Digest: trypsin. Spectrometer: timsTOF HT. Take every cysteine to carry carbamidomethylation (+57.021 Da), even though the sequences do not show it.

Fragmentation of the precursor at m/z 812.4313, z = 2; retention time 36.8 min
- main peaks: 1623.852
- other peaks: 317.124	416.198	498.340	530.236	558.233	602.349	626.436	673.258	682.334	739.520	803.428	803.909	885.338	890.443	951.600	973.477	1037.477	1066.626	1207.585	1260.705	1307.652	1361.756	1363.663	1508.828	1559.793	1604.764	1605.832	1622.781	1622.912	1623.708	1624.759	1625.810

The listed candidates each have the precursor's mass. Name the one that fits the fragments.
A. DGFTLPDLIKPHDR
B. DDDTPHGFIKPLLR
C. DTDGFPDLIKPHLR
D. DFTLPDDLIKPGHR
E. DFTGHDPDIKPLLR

DFTGHDPDIKPLLR (E). Ion matches (b and y): 2 for A, 5 for B, 1 for C, 3 for D and 12 for E.

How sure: 99%
Fragment ions:
498.340 → y4
530.236 → a5
558.233 → b5
602.349 → y10^2
626.436 → y5
673.258 → b6
739.520 → y6
803.428 → precursor-H2O^2
803.909 → precursor-NH3^2
885.338 → b8
951.600 → y8
1066.626 → y9
1260.705 → y11
1361.756 → y12
1508.828 → y13
1623.852 → precursor